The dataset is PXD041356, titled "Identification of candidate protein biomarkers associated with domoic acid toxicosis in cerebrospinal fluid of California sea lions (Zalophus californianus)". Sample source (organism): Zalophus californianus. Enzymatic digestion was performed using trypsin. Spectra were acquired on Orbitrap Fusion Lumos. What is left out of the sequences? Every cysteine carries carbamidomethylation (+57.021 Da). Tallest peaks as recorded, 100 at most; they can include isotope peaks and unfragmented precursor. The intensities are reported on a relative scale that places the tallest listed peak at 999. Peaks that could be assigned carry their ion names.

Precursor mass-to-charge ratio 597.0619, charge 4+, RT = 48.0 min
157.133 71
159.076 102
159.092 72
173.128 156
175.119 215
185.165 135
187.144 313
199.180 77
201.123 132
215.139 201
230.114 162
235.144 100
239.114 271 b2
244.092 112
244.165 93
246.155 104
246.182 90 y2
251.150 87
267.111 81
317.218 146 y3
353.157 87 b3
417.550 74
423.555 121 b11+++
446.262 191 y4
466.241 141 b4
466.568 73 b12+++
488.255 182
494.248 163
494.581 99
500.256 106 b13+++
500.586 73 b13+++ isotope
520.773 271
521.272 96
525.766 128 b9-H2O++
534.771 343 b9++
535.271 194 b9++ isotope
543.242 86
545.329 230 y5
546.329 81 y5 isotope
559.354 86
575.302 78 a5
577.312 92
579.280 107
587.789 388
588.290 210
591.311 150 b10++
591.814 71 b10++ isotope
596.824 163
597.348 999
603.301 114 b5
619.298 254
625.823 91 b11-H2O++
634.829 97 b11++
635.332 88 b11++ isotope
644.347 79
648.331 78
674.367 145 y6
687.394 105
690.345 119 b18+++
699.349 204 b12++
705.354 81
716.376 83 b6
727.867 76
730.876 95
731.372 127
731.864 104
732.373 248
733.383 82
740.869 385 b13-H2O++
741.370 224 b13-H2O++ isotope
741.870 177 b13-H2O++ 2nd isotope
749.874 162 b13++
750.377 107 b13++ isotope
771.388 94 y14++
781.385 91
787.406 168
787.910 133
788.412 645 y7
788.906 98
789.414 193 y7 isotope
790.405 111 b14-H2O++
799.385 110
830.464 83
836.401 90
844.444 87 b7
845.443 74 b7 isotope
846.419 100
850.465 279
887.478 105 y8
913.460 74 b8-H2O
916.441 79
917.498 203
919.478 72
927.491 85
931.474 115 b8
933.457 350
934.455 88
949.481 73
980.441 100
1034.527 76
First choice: THNLHIQSHISETVNEVEAVK
Estimated confidence: very high, 99%
Next best: n/a
Calculated mass: 2384.2084 Da
Error: +4.2 ppm
Share of listed intensity explained: 41%
Protein: Guanine deaminase (GDA, A0A6J2EP59)
Position in protein: 232-252
Residues the ladder does not order: T1-H2, V20-K21